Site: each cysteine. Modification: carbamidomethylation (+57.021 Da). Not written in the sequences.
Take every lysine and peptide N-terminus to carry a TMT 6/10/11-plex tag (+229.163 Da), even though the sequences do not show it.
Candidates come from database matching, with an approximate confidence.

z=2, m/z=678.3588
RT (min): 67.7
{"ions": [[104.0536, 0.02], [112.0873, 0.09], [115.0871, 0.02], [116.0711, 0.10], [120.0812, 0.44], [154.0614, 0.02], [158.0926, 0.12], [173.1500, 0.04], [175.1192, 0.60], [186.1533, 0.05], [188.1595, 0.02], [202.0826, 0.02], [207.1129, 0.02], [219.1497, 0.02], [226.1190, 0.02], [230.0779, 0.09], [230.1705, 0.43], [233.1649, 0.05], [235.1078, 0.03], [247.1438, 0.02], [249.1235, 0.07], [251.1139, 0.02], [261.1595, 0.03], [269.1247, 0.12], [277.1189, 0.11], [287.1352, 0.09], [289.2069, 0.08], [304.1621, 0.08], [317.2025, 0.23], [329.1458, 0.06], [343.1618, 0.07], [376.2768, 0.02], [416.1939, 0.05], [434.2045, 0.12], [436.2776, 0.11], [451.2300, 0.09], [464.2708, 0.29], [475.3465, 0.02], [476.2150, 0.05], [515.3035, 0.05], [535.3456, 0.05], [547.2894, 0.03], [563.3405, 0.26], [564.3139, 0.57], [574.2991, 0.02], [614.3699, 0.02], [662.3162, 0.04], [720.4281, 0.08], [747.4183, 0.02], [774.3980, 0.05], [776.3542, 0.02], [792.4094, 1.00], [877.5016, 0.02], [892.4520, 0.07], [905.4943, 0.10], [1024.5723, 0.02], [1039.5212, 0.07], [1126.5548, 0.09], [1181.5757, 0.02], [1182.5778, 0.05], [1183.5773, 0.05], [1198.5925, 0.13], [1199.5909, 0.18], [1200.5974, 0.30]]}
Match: SFVNDIFER (99%)
Modified residues: only the fixed ones; Calculated monoisotopic mass: 1354.7084 Da; Mass error: -3.9 ppm; Intensity explained: 78%
Peak identities:
175.12	y1
304.16	y2
451.23	y3
564.31	y4
892.45	y7
1039.52	y8
317.20	b1
464.27	b2
563.34	b3
792.41	b5
905.49	b6
158.09	y1-NH3
287.14	y2-NH3
434.20	y3-NH3
547.29	y4-NH3
662.32	y5-NH3
776.35	y6-NH3
774.40	b5-H2O
289.21	a1
436.28	a2
535.35	a3
877.50	a6
202.08	internal-ND-CO
219.15	internal-FV-CO
230.08	internal-ND
233.16	internal-IF-CO
247.14	internal-FV
249.12	internal-FE-CO
261.16	internal-IF
277.12	internal-FE
329.15	internal-VND
343.16	internal-NDI
476.22	internal-FVND
112.09	immonium R-NH3
120.08	immonium F
230.17	whole tag

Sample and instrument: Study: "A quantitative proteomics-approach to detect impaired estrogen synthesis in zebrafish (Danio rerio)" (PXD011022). In terms of species, the sample is from Danio rerio. Sample conditions: material: liver; time: 21 days exposure. Enzyme: trypsin. Mass spectrometer: Q Exactive.